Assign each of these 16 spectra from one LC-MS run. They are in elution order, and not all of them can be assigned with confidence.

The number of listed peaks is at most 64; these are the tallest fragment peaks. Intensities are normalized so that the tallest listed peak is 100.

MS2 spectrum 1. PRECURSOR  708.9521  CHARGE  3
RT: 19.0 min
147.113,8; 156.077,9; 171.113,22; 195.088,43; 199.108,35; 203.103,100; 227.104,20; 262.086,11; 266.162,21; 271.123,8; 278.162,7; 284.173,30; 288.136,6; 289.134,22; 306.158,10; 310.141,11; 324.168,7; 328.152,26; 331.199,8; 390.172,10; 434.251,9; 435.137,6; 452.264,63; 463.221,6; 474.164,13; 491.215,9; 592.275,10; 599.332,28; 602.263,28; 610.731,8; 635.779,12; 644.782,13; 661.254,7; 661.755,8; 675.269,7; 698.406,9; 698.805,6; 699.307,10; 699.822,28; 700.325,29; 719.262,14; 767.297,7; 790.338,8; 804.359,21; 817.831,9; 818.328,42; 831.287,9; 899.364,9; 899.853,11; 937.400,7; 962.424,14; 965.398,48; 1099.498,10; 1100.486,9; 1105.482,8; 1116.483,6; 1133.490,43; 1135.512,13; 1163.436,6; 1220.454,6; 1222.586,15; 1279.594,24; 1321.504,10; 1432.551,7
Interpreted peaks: 171.113 [a2], 199.108 [b2], 203.103 [y2], 310.141 [b3-H2O], 328.152 [b3], 331.199 [y3], 463.221 [a4], 491.215 [b4], 592.275 [y5], 602.263 [internal PDTC[Carbamidomethyl]K], 610.731 [b11 2+], 661.254 [b12 2+], 661.755 [b12 2+ M+1], 675.269 [y18 3+], 767.297 [b14 2+], 804.359 [y7], 817.831 [y15 2+], 899.364 [y16 2+], 962.424 [y9], 1099.498 [y10], 1163.436 [b10], 1220.454 [b11], 1321.504 [b12]
Match: TPEYC[Carbamidomethyl]C[Carbamidomethyl]SGAHGTPDTC[Carbamidomethyl]KPS (very high, 99%)

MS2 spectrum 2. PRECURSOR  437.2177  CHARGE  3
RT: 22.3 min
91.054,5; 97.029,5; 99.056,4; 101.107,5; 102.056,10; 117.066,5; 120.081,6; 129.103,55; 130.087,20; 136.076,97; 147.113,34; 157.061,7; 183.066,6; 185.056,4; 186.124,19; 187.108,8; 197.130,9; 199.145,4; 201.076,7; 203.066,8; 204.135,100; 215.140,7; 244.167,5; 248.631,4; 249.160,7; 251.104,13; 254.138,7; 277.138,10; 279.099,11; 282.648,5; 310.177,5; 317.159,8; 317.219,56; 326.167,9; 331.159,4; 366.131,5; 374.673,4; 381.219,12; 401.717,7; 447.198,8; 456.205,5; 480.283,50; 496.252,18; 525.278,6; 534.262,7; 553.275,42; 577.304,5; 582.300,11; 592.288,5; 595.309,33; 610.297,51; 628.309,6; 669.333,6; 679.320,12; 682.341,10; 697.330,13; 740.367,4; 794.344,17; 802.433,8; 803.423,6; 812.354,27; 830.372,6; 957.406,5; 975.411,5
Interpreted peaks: 101.107 [Imm-K], 102.056 [a1], 129.103 [y1-H2O], 130.087 [y1-NH3], 136.076 [Imm-Y], 147.113 [y1], 185.056 [internal SD-H2O], 186.124 [y2-H2O], 187.108 [y2-NH3], 203.066 [internal SD], 204.135 [y2], 215.140 [a2], 248.631 [b4-H2O 2+], 251.104 [internal DY-CO], 277.138 [b5-H2O 2+], 279.099 [internal DY], 317.219 [y3], 366.131 [internal SDY], 480.283 [y4], 496.252 [b4-H2O], 534.262 [y10 2+], 553.275 [b5-H2O], 577.304 [y5-H2O], 595.309 [y5], 610.297 [b6-H2O], 628.309 [b6], 682.341 [y6], 697.330 [b7-H2O], 812.354 [b8-H2O], 830.372 [b8], 975.411 [b9-H2O]
Match: ELRDGGSDYLGK (very high, 99%)

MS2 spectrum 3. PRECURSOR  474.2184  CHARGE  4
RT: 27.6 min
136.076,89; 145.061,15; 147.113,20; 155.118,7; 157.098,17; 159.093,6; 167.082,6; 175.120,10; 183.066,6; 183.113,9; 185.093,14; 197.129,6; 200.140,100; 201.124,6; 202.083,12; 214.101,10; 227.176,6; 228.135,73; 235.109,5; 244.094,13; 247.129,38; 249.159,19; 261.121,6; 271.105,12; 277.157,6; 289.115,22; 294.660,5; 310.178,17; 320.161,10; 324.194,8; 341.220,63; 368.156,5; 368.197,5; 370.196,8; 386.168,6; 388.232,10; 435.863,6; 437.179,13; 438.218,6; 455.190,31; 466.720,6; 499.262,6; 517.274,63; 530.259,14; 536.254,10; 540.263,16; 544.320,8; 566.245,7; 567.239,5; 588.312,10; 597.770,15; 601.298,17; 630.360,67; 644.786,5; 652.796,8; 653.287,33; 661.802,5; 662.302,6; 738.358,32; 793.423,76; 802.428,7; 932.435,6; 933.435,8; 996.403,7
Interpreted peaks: 136.076 [Imm-Y], 145.061 [b2], 147.113 [y1], 202.083 [b3], 261.121 [a4], 271.105 [b4-H2O], 289.115 [b4], 310.178 [y2], 368.156 [b5-H2O], 386.168 [b5], 438.218 [y7 2+], 455.190 [b6-H2O], 466.720 [y8 2+], 530.259 [y4], 540.263 [y9 2+], 597.770 [y10 2+], 601.298 [y5], 652.796 [y11-H2O 2+], 653.287 [y11-NH3 2+], 661.802 [y11 2+], 662.302 [y11 2+ M+1], 738.358 [y6], 932.435 [y8]
Match: SGGSPSVQDFGHHAGYYK (very high, 99%)

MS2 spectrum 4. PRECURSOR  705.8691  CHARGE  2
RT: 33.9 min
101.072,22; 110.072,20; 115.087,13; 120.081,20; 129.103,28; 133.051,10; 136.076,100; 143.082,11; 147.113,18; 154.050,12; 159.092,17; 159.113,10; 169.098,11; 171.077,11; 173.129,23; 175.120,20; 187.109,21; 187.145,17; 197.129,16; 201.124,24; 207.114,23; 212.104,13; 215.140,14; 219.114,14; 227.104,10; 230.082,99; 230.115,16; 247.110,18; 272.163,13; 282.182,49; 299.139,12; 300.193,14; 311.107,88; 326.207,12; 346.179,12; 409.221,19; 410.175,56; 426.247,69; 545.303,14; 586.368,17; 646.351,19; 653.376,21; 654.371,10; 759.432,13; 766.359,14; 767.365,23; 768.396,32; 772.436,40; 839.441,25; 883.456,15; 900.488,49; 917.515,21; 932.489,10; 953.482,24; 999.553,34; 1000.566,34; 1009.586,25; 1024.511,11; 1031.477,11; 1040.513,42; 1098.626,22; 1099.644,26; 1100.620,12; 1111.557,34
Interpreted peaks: 159.113 [a2], 169.098 [b2-H2O], 175.120 [y1], 187.109 [b2], 272.163 [internal SLA], 282.182 [b3-H2O], 300.193 [b3], 409.221 [y4-NH3], 426.247 [y4], 653.376 [y6], 768.396 [y7], 839.441 [y8], 953.482 [y9], 1040.513 [y10], 1111.557 [y11]
Match: VSLASNAN[Deamidated]NLPGPR (high, 90%); or VSLASNANN[Deamidated]LPGPR (very low, 10%)
Localization is not certain.

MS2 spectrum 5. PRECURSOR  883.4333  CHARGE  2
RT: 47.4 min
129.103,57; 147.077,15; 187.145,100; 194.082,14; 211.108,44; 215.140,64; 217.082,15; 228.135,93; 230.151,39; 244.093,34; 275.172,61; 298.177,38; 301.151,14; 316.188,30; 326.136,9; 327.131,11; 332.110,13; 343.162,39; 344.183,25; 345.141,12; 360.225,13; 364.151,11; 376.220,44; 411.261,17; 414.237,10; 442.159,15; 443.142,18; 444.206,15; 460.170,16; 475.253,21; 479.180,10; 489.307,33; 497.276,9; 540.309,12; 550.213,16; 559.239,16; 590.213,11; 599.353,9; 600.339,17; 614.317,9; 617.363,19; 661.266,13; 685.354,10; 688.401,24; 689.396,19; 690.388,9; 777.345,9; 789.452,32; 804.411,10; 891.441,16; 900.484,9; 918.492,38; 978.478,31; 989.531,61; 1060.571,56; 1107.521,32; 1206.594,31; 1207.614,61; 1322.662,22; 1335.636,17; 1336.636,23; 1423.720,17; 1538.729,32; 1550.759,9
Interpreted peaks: 147.077 [y1], 187.145 [internal LT-CO], 211.108 [b2-NH3], 215.140 [internal LT], 217.082 [internal DT], 228.135 [b2], 230.151 [internal TK], 244.093 [internal QD], 275.172 [y2], 301.151 [internal TAQ], 326.136 [b3-NH3], 327.131 [internal QDT-H2O], 332.110 [internal DTD], 343.162 [b3], 345.141 [internal QDT], 364.151 [internal TDF], 376.220 [y3], 414.237 [internal TAQL], 444.206 [b4], 460.170 [internal QDTD], 479.180 [internal DTDF], 489.307 [y4], 559.239 [b5], 599.353 [y5-H2O], 600.339 [y5-NH3], 617.363 [y5], 688.401 [y6], 777.345 [b7], 789.452 [y7], 900.484 [y8-H2O], 918.492 [y8], 989.531 [y9], 1060.571 [y10], 1322.662 [y12], 1423.720 [y13], 1538.729 [y14]
Match: VQDTDFAAETAQLTKQ (very high, 99%)

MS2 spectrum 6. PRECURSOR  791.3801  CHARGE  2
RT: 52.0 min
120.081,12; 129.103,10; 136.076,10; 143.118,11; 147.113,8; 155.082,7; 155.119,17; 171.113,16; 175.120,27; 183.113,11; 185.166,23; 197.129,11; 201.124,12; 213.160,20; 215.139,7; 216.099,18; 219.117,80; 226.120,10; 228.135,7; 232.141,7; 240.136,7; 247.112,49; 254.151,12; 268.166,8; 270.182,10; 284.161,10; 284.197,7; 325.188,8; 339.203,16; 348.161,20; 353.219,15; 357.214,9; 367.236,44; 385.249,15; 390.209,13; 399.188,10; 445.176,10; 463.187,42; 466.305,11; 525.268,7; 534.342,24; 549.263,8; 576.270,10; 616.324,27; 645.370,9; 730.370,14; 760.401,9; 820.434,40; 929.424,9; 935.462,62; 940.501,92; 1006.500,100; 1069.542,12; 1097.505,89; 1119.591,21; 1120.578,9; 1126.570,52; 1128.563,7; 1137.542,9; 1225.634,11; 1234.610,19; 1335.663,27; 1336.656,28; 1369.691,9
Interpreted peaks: 120.081 [Imm-F], 175.120 [y1], 183.113 [b2-CH4SO], 185.166 [internal LV-CO], 201.124 [internal VT], 213.160 [internal LV], 219.117 [a2], 247.112 [b2], 284.161 [b3-CH4SO], 348.161 [b3], 399.188 [b4-CH4SO], 445.176 [b4-H2O], 463.187 [b4], 534.342 [y4], 576.270 [b5], 820.434 [y7], 935.462 [y8], 1006.500 [y9], 1119.591 [y10], 1234.610 [y11], 1335.663 [y12], 1336.656 [y12 M+1]
Match: M[Oxidation]VTDIAN[Deamidated]GNDFLVR (very high, 99%)

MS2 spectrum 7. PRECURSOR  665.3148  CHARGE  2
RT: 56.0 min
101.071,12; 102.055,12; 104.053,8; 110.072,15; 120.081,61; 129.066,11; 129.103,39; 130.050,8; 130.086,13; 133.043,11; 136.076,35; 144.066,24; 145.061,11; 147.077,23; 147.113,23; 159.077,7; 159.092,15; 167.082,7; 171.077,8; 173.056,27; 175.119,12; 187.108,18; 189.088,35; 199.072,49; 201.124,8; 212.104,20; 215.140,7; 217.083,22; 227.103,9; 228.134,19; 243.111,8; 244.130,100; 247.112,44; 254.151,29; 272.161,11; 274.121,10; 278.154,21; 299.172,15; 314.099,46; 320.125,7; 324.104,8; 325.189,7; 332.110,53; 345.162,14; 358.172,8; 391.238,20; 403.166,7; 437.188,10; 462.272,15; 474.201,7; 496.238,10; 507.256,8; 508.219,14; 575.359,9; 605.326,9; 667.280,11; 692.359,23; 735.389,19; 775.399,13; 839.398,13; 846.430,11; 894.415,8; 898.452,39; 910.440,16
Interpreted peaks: 104.053 [Imm-M], 129.103 [y1-H2O], 130.086 [y1-NH3], 133.043 [Imm-C(cam)], 136.076 [Imm-Y], 147.113 [y1], 189.088 [a2], 199.072 [b2-H2O], 217.083 [b2], 278.154 [y2], 314.099 [b3-H2O], 332.110 [b3], 345.162 [internal C[Carbamidomethyl]LA], 391.238 [y3], 437.188 [internal YC[Carbamidomethyl]L], 462.272 [y4], 508.219 [internal YC[Carbamidomethyl]LA], 575.359 [y5], 735.389 [y6], 898.452 [y7]
Match: DTDVYC[Carbamidomethyl]LAIMK with an M+1 precursor (very high, 99%)

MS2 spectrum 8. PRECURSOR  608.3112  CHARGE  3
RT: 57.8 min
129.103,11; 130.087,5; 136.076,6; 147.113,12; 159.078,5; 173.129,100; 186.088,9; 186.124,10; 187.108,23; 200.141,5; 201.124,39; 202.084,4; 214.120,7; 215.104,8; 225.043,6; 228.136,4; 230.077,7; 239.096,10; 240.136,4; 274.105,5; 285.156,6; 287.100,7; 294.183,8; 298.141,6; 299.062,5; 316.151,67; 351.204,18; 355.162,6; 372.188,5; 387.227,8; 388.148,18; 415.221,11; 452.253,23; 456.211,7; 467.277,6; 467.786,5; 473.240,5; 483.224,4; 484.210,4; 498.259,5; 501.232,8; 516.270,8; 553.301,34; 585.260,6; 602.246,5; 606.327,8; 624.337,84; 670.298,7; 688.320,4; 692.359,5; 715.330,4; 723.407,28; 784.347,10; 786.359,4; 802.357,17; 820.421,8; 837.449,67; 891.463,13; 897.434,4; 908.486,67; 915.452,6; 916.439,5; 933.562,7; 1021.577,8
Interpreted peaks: 129.103 [y1-H2O], 130.087 [y1-NH3], 147.113 [y1], 159.078 [internal TG], 173.129 [a2], 186.088 [internal AN], 186.124 [internal NV-CO], 187.108 [internal DV-CO], 200.141 [internal NI-CO], 201.124 [b2], 202.084 [internal N[Deamidated]N-CO], 214.120 [internal NV], 215.104 [internal DV], 228.136 [internal NI], 230.077 [internal N[Deamidated]N], 274.105 [internal TGN[Deamidated]], 285.156 [internal ANV], 287.100 [internal GN[Deamidated]N], 294.183 [y2], 298.141 [b3-H2O], 316.151 [b3], 351.204 [y3], 387.227 [a4], 388.148 [internal TGN[Deamidated]N], 415.221 [b4], 452.253 [y4], 498.259 [b5-H2O], 516.270 [b5], 553.301 [y5], 606.327 [y6-H2O], 624.337 [y6], 688.320 [b7], 723.407 [y7], 784.347 [b8-H2O], 802.357 [b8], 820.421 [y8-NH3], 837.449 [y8], 891.463 [y9-NH3], 897.434 [b9-H2O], 908.486 [y9], 915.452 [b9], 1021.577 [y10]
Match: SLDVTGN[Deamidated]NIANVATTGFK (high, 85%); or SLDVTGNN[Deamidated]IANVATTGFK (very low, 10%)
Localization is not certain.

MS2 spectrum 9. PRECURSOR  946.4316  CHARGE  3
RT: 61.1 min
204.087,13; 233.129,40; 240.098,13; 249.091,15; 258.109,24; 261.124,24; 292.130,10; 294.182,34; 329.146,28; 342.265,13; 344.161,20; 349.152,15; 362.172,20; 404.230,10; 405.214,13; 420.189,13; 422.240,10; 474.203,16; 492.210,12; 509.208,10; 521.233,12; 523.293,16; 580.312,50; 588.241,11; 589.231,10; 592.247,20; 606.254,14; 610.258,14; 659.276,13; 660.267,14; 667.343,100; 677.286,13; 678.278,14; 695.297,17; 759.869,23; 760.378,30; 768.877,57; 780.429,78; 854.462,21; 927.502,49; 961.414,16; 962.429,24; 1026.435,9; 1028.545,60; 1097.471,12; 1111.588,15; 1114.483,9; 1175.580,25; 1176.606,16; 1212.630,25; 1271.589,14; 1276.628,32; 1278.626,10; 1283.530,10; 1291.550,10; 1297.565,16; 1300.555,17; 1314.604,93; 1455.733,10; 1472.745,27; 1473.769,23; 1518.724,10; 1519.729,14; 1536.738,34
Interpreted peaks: 233.129 [internal PY-CO], 249.091 [internal TM[Oxidation]], 258.109 [b3-H2O], 261.124 [internal PY], 292.130 [internal YQ], 294.182 [y2], 329.146 [b4-H2O], 344.161 [internal PYT-H2O], 349.152 [internal AYN], 362.172 [internal PYT], 404.230 [y3-H2O], 405.214 [y3-NH3], 420.189 [internal AYNA], 422.240 [y3], 492.210 [b5-H2O], 509.208 [internal PYTM[Oxidation]], 523.293 [y4], 580.312 [y5], 606.254 [b6-H2O], 610.258 [internal PYTM[Oxidation]T], 667.343 [y6], 677.286 [b7-H2O], 678.278 [b7-NH3], 695.297 [b7], 759.869 [y13-H2O 2+], 768.877 [y13 2+], 780.429 [y7], 927.502 [y8], 1028.545 [y9], 1097.471 [b11-NH3], 1111.588 [y10-CH4SO], 1114.483 [b11], 1175.580 [y10], 1212.630 [y11-CH4SO], 1276.628 [y11], 1283.530 [b13-NH3], 1300.555 [b13], 1472.745 [y13-CH4SO], 1518.724 [y13-H2O], 1519.729 [y13-NH3], 1536.738 [y13]
Match: STSAYNAGYQAGEPYTM[Oxidation]TFLSGTQFK with an M+1 precursor (very high, 99%)

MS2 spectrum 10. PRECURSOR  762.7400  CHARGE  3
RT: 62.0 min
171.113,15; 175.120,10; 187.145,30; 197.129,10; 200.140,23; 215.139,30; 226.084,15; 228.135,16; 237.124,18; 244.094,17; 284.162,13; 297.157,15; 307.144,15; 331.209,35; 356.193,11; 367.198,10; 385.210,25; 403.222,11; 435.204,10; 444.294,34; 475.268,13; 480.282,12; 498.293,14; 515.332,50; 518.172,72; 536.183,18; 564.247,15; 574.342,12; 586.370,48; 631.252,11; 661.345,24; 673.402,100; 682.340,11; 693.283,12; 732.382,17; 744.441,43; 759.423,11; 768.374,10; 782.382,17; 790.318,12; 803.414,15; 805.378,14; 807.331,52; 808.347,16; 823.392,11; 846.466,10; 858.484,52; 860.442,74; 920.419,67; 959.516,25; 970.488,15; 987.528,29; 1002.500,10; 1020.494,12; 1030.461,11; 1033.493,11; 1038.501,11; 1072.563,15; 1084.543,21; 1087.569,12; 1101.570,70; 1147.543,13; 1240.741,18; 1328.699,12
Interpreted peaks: 171.113 [internal LG], 187.145 [a2], 197.129 [b2-H2O], 200.140 [internal NL-CO], 215.139 [b2], 226.084 [internal NE-H2O], 228.135 [internal NL], 244.094 [internal NE], 284.162 [b3-H2O], 331.209 [y3], 356.193 [internal NLQ], 385.210 [b4-H2O], 403.222 [b4], 444.294 [y4], 498.293 [b5-H2O], 515.332 [y5], 586.370 [y6], 673.402 [y7], 744.441 [y8], 858.484 [y9], 987.528 [y10], 1072.563 [b10], 1084.543 [y11-NH3], 1101.570 [y11], 1328.699 [y13]
Match: LTSTISNLQNINENASAALGRV (very high, 99%)

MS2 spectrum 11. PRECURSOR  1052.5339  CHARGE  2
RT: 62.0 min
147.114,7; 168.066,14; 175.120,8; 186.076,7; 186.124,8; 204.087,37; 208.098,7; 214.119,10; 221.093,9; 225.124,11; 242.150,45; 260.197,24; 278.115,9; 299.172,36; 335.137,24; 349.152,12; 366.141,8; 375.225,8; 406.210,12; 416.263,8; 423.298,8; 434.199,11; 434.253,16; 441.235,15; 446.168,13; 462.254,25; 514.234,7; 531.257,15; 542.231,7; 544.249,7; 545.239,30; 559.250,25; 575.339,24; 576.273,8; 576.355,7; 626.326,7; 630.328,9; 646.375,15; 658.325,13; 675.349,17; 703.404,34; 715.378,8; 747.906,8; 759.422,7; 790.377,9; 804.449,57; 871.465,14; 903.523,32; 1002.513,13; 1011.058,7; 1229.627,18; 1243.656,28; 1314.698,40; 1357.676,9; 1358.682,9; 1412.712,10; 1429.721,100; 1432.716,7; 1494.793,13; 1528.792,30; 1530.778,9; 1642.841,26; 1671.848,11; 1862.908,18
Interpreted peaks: 147.114 [y1], 186.124 [internal NV-CO], 214.119 [internal NV], 221.093 [internal GY], 225.124 [b2-NH3], 242.150 [b2], 260.197 [y2], 278.115 [internal YN], 299.172 [b3], 335.137 [internal GYN], 349.152 [internal QGY], 375.225 [y3], 462.254 [y4], 559.250 [b5-NH3], 575.339 [y5], 576.273 [b5], 646.375 [y6], 658.325 [b6-NH3], 675.349 [b6], 703.404 [y7], 790.377 [b7], 804.449 [y8], 903.523 [y9], 1243.656 [y13], 1314.698 [y14], 1412.712 [y15-NH3], 1429.721 [y15], 1528.792 [y16], 1642.841 [y17], 1862.908 [y19]
Match: LQGYNVDAN[Ammonia-loss]GSVVTGALSDLK (moderate, 70%)

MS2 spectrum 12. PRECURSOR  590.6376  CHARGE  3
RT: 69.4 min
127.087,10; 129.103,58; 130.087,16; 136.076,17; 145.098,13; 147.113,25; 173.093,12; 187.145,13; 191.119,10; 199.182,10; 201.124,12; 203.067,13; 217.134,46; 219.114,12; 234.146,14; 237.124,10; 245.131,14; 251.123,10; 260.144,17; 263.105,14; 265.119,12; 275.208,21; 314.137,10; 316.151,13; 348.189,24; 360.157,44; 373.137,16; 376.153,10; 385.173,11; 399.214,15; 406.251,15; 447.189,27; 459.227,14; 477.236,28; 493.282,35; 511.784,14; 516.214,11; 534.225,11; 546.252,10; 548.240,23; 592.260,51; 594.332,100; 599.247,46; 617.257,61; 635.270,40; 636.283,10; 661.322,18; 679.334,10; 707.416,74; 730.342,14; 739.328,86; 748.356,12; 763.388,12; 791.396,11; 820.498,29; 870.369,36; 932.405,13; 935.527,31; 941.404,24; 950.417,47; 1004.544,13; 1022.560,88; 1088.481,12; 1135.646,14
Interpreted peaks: 129.103 [y1-H2O], 130.087 [y1-NH3], 147.113 [y1], 201.124 [internal IS], 203.067 [internal DS], 217.134 [a2], 245.131 [b2], 260.144 [internal MK], 263.105 [internal FD], 275.208 [y2], 316.151 [internal ISD], 360.157 [b3], 406.251 [y3], 447.189 [b4], 493.282 [y4], 511.784 [y9 2+], 516.214 [b5-H2O], 534.225 [b5], 594.332 [y5], 617.257 [b6-H2O], 635.270 [b6], 707.416 [y6], 730.342 [b7-H2O], 748.356 [b7], 820.498 [y7], 932.405 [b9-H2O], 935.527 [y8], 950.417 [b9], 1004.544 [y9-H2O], 1022.560 [y9], 1135.646 [y10]
Match: PFDSSTISDLLTSMKK (very high, 99%)

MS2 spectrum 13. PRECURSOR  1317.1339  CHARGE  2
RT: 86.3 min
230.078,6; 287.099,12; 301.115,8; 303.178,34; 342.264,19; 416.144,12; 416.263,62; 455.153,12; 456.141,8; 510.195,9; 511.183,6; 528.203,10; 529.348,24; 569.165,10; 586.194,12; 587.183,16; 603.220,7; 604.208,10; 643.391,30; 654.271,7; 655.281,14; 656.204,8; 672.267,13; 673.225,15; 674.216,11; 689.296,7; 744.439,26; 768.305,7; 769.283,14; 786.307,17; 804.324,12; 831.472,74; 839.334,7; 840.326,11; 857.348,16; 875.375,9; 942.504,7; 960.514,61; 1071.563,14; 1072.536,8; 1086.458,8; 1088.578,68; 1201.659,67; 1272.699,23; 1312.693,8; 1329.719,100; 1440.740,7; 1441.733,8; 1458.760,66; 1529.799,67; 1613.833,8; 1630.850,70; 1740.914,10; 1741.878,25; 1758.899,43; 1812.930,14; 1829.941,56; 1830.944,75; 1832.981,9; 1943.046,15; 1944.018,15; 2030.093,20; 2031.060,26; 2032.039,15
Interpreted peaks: 230.078 [internal ND], 287.099 [internal NDG], 301.115 [b3], 303.178 [y2], 416.144 [b4], 416.263 [y3], 455.153 [b5-H2O], 456.141 [b5-NH3], 529.348 [y4], 586.194 [b6-H2O], 587.183 [b6-NH3], 604.208 [b6], 643.391 [y5], 673.225 [b7-H2O], 674.216 [b7-NH3], 744.439 [y6], 786.307 [b8-H2O], 804.324 [b8], 831.472 [y7], 857.348 [b9-H2O], 942.504 [y8-H2O], 960.514 [y8], 1072.536 [y20-NH3 2+], 1086.458 [b11-H2O], 1088.578 [y9], 1201.659 [y10], 1272.699 [y11], 1312.693 [y12-NH3], 1329.719 [y12], 1440.740 [y13-H2O], 1441.733 [y13-NH3], 1458.760 [y13], 1529.799 [y14], 1613.833 [y15-NH3], 1630.850 [y15], 1741.878 [y16-NH3], 1758.899 [y16], 1812.930 [y17-NH3], 1829.941 [y17], 1830.944 [y17 M+1]
Match: N[Deamidated]ANDGMSLAQTAEGALQESTNILQR (moderate, 75%); or NAN[Deamidated]DGMSLAQTAEGALQESTNILQR (very low, 25%)
Localization is not certain.

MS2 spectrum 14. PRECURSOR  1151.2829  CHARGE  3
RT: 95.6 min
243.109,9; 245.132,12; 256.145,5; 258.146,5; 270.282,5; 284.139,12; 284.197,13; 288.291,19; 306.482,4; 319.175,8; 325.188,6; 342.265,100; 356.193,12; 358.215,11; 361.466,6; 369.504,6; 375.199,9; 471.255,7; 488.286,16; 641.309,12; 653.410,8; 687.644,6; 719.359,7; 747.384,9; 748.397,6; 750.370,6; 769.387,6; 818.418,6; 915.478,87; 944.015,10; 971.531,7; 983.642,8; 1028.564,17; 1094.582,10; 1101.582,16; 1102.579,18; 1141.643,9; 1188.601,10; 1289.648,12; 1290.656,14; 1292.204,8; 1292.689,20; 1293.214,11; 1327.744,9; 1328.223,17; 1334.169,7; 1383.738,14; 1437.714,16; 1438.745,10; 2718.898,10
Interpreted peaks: 245.132 [b2], 258.146 [y2-NH3], 325.188 [internal PNL], 356.193 [internal NQL], 358.215 [b3], 471.255 [y4-NH3], 488.286 [y4], 641.309 [internal PAMQNV], 653.410 [b6-H2O], 747.384 [y6], 818.418 [y7], 915.478 [y8], 971.531 [b9], 1028.564 [y9], 1141.643 [y10], 1383.738 [y12]
Match: IMLITVGNEILMSNDPNLVNQLLPAMQNVQK with an M+1 precursor (moderate, 80%)

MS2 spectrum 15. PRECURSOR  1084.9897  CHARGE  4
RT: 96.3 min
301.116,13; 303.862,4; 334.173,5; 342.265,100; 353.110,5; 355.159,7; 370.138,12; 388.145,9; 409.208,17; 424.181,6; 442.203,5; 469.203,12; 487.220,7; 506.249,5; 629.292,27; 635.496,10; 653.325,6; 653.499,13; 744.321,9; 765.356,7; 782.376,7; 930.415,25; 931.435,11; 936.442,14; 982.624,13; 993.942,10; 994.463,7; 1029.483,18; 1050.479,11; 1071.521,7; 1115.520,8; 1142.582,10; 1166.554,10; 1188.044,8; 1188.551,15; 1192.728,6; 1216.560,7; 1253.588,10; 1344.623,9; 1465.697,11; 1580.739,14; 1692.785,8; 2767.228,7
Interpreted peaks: 301.116 [b3], 370.138 [b4-H2O], 388.145 [b4], 409.208 [y3], 469.203 [b5-H2O], 487.220 [b5], 506.249 [y9-H2O 2+], 629.292 [y5], 744.321 [y6], 930.415 [y8], 936.442 [y16 2+], 993.942 [y17 2+], 1029.483 [y9], 1050.479 [y18 2+], 1142.582 [y10], 1166.554 [b12], 1188.551 [y20 2+], 1253.588 [b13], 1465.697 [y13], 1580.739 [y14]
Match: DGQSVEGSIHGVSGSGFTQMFEIDYQN[Deamidated]GEHIVSVDGYFDK (high, 90%)

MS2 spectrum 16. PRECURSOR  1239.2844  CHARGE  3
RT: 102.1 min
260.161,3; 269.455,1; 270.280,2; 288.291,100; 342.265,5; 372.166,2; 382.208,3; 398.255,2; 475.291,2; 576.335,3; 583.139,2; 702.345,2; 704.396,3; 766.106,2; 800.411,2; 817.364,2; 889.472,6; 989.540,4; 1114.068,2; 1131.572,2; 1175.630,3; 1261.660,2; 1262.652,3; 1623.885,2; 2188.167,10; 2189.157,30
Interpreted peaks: 475.291 [y5], 576.335 [y6], 704.396 [y8], 889.472 [y10], 1131.572 [y24 2+], 1261.660 [y13]
Match: FNTDGTFTVANWVPGVQTGTGTTTSWVANGATGASIK with an M+1 precursor (low, 50%)

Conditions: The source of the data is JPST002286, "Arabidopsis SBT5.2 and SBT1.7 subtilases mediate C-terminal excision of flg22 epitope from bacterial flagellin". Conditions of this sample: organism: Arabidopsis thaliana; strain: Columbia; material: submerged culture medium; genotype: wild type; medium: B5 liquid medium with 1% sucrose; extract: Lys-C/trypsin digest. Digested with trypsin. The spectra come from Q Exactive, and fragmentation was by HCD.